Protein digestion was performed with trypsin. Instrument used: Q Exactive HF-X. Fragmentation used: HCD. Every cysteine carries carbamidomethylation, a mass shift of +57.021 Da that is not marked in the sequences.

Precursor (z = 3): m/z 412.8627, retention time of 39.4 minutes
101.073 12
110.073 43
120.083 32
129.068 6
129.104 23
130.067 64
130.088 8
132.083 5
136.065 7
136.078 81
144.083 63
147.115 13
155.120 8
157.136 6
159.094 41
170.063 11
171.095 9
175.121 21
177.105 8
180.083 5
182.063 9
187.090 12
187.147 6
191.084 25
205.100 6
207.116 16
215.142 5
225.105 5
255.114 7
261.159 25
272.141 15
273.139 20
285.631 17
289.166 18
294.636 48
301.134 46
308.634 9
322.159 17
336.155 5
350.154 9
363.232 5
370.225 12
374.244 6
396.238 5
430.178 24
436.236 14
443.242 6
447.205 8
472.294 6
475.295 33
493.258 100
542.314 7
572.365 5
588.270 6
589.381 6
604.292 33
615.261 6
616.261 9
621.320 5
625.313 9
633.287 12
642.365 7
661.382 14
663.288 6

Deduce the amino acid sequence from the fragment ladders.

The 3+ precursor at m/z 412.8627 corresponds to a neutral mass of 1235.566 Da.

y ladder from the C-terminus, baseline water + proton = 19.018:
y1 175.121: +156.103 = R
y2 289.166: +114.045 = N
y3 436.236: +147.070 = F
y4 493.258: +57.022 = G
y5 621.320: +128.062 = Q
MH+ - last y ion: 615.25 = an unread stretch

b series, N-terminal residue first, counted from a proton (1.007):
b2 301.134: +300.127 = a gap (could be H + Y, or N + W, in either order)
b3 430.178: +129.044 = E
b4 616.261: +186.083 = W

Together the steps give [gap 300.127]EWQGFNR, with each open stretch written as its mass.

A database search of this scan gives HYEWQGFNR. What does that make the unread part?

HY accounts for the 300.127 gap (calc. 300.122).
The peptide's calculated mass is 1235.547 Da.

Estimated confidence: near certain
Annotation: 101.073 = immonium Q, 110.073 = immonium H, 120.083 = immonium F, 136.078 = immonium Y, 159.094 = immonium W, 175.121 = y1, 177.105 = int. GF-CO, 205.100 = int. GF, 272.141 = y2-NH3, 273.139 = a2, 289.166 = y2, 301.134 = b2, 308.634 = b4++, 430.178 = b3, 436.236 = y3, 447.205 = int. QGFN, 493.258 = y4, 604.292 = y5-NH3, 616.261 = b4, 621.320 = y5